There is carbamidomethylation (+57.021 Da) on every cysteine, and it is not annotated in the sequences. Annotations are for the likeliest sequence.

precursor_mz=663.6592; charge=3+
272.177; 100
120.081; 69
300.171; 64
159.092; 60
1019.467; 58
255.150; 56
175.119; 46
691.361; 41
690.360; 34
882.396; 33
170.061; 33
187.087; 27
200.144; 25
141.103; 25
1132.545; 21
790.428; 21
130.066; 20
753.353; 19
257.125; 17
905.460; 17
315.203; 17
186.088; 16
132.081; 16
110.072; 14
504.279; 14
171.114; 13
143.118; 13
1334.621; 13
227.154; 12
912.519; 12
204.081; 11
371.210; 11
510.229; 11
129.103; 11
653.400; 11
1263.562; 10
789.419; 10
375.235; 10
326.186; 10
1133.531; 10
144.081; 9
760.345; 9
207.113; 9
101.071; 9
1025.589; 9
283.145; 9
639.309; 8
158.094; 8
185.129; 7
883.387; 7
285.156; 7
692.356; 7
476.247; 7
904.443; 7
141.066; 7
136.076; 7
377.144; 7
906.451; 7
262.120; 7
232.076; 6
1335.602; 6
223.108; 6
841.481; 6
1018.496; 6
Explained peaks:
101.071 → imm. Q
110.072 → imm. H
136.076 → imm. Y
143.118 → internal AV-CO
158.094 → y1-NH3
159.092 → imm. W
171.114 → internal AV
175.119 → y1
185.129 → internal LA
186.088 → internal GQ
257.125 → internal GQA
272.177 → a2
285.156 → internal VGQ
300.171 → b2
371.210 → b3
476.247 → y4
510.229 → y8++
639.309 → y5
753.353 → y6
760.345 → y13++
882.396 → y7
1019.467 → y8
1132.545 → y9
1263.562 → y10
1334.621 → y11
First choice: WLAVGQAMLHENYSVDR
How sure: very strong, 99%
Molecular formula: C88H133N25O26S
Calculated mass: 1987.9574 Da
Precursor mass error: -0.8 ppm
Matched intensity: 48%
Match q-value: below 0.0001
Protein: Carbamoyl phosphate synthase arginine-specific large chain, mitochondrial (arg-3, Q7SH52)
Neutral mass: 1987.956 Da
Order taken from the database: W1-L2, G5-Q6, S14-D16

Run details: Sample origin: Neurospora crassa. Sample details: strain: FGSC 2489; genotype: wild type; medium: Vogel's salts, pre-grown on 2% sucrose; treatment: cellobiose; dose: 0.5%; time: 2 minute. Digested with trypsin. Run on Q Exactive.